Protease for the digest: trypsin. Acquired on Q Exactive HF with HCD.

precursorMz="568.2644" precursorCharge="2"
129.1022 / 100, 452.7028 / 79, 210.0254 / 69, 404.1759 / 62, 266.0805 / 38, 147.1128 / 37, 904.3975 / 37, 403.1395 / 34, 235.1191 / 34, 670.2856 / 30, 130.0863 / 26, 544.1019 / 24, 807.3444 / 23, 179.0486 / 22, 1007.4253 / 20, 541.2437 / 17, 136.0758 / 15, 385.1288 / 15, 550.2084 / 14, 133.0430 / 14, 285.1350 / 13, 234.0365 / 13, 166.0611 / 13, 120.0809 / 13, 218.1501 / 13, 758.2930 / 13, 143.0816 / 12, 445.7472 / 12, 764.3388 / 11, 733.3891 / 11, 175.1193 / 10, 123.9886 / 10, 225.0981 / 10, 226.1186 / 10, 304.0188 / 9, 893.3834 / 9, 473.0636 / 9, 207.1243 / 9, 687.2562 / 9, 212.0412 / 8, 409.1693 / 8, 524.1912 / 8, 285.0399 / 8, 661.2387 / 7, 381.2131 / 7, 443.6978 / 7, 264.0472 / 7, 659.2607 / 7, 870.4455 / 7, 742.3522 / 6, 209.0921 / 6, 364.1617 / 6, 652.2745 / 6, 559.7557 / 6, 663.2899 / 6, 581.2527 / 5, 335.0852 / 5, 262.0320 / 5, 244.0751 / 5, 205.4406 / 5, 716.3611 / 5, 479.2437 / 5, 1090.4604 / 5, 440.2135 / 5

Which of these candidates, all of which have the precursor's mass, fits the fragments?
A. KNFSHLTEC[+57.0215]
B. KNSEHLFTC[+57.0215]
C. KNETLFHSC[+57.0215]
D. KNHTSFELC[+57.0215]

Answer: C, KNETLFHSC[+57.0215]. A count of matched b and y ions gives 4 for A, 4 for B, 11 for C and 4 for D.

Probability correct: 99%
Labelled peaks: 120.0809 (imm(F)), 133.0430 (imm(C(cam))), 179.0486 (y1), 226.1186 (b2-NH3), 266.0805 (y2), 385.1288 (y3-H2O), 403.1395 (y3), 479.2437 (b8^2+), 550.2084 (y4), 559.7557 (parent-NH3^2+), 663.2899 (y5), 716.3611 (b6-NH3), 733.3891 (b6), 764.3388 (y6), 870.4455 (b7), 893.3834 (y7), 1007.4253 (y8)